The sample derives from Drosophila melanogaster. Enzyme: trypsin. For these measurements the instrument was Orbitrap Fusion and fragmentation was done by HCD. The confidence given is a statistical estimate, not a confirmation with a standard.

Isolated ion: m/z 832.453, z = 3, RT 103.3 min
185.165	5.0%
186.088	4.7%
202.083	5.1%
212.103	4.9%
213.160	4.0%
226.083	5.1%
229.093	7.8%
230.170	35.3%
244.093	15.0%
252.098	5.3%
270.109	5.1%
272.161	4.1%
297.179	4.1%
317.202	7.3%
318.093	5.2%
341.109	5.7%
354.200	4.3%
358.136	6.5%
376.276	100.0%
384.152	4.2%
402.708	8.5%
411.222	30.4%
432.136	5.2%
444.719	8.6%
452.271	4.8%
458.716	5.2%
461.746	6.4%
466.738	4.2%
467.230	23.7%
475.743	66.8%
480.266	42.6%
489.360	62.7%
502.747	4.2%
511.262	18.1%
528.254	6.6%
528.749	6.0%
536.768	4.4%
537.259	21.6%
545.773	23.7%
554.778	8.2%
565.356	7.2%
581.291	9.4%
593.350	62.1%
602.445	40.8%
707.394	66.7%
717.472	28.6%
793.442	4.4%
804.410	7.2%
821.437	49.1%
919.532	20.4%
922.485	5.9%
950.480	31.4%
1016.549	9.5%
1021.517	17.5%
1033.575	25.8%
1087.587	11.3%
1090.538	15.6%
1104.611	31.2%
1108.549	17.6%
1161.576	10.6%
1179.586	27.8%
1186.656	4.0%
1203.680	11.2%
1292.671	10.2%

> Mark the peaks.
y1 at 376.276; b4 at 707.394; y2 at 489.360; b3 at 593.350; b5 at 821.437; b2 at 480.266; y3 at 602.445; tag ion at 230.170; b6 at 950.480; y8 at 1104.611; y4 at 717.472; b9 at 1179.586; y7 at 1033.575; y6 at 919.532; b8 at 1108.549; b7 at 1021.517; b8-H2O at 1090.538; int. NE at 244.093; y8-NH3 at 1087.587; y9 at 1203.680; b9-H2O at 1161.576; b10 at 1292.671; y7-NH3 at 1016.549; int. NN at 229.093; b1 at 317.202; b5-NH3 at 804.410; a3 at 565.356; int. NNE at 358.136; a6 at 922.485; int. SDD at 318.093; int. NSDD at 432.136; int. NS at 202.083; int. NE-H2O at 226.083; int. LV-CO at 185.165; a2 at 452.271; int. AN at 186.088; a5 at 793.442; int. SAL at 272.161; y9-NH3 at 1186.656; int. LV at 213.160

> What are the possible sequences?
(tmt)-SYINNEASALVANSDDLLK(tmt) (99%)

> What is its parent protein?
Dromyosuppressin (Ms, P61849), residues 63 to 81.